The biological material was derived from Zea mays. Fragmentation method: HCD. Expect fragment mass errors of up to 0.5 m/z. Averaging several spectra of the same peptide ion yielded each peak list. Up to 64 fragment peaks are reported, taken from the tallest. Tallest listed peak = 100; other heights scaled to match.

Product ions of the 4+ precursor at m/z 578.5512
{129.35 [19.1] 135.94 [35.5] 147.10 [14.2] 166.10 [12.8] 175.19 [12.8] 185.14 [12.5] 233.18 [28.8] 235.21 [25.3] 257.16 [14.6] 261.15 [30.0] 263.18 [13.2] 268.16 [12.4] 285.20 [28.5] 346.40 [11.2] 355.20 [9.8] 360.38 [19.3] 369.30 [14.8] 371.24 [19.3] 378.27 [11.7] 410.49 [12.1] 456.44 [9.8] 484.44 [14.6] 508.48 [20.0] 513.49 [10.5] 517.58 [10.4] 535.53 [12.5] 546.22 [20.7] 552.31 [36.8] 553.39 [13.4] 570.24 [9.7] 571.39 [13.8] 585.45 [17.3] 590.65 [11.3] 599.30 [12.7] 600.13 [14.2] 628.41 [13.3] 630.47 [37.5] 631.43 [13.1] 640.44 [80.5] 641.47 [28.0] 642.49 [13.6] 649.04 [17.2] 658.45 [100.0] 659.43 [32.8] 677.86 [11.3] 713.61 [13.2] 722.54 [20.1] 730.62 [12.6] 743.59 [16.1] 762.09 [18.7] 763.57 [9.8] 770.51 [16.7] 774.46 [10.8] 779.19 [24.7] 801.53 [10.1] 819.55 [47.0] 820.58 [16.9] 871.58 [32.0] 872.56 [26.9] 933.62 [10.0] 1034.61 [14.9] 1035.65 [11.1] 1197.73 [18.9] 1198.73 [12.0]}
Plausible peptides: {"VRDLSSPPYVYTNPHTLSHK": 0.99}
Share of listed intensity explained: 50%
Bonds covered: 12 of 19
Fragment ions:
y1 +K	147.10
y5	585.45
y6 +H	722.54
y7 +P	819.55
y7²⁺	410.49
y8 +N	933.62
y9 +T	1034.61
y10 +Y	1197.73
y10²⁺	599.30
y11²⁺ +V	649.04
y12²⁺ +Y	730.62
y13²⁺ +P	779.19
y14³⁺ +P	552.31
b5	571.39
b6 +S	658.45
b7²⁺ +P	378.27
b9²⁺ +PY	508.48
y7-H2O	801.53
b6-H2O	640.44
y3 or b3	371.24
y4 or b4	484.44
b11-H2O²⁺ or a6	630.47
b6+i	659.43
y7+i	820.58
y9+i	1035.65
y10+i	1198.73